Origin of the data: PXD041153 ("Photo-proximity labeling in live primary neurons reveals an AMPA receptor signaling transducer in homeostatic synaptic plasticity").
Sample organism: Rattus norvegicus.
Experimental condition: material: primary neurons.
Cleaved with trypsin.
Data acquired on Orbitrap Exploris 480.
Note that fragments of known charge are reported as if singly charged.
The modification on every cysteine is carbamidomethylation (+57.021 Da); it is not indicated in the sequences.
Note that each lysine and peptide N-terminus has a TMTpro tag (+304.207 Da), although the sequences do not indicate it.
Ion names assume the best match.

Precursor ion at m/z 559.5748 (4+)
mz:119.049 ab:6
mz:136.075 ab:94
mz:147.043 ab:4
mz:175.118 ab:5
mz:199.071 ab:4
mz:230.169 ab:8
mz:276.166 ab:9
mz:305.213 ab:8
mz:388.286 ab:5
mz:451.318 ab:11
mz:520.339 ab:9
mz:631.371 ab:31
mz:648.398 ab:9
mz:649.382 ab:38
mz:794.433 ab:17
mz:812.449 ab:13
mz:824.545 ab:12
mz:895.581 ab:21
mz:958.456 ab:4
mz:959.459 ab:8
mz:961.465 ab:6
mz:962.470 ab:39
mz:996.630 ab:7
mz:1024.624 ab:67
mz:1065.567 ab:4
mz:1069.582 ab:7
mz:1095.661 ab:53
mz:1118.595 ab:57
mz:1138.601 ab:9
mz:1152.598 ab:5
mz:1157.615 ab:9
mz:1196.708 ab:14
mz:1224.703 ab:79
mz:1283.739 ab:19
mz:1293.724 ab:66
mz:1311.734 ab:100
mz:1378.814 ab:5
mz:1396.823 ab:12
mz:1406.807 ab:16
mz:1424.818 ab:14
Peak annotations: {"immonium Y": 136.075, "tag ion": 305.213, "y1": 451.318, "y2": 520.339, "y3-NH3": 631.371, "y3": 648.398, "b2": 824.545, "b3": 895.581, "a4": 996.630, "b4": 1024.624, "b5": 1095.661, "a6": 1196.708, "b6": 1224.703, "a7": 1283.739, "b7-H2O": 1293.724, "b7": 1311.734, "a8": 1396.823, "b8-H2O": 1406.807, "b8": 1424.818}
Shortlist:
- SKAEAESLYQS(-h2o)K (prob. 90%)
Mods: dehydration on S11; Chemical formula: C81[13C]21H166N18[15N]6O30; Error: -1.2 ppm; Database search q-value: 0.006; Protein: Keratin, type II cytoskeletal 1 (KRT1, P04264); Protein positions: 365-376; Neutral mass: 2234.270 Da; Residues the ladder does not order: S1-K2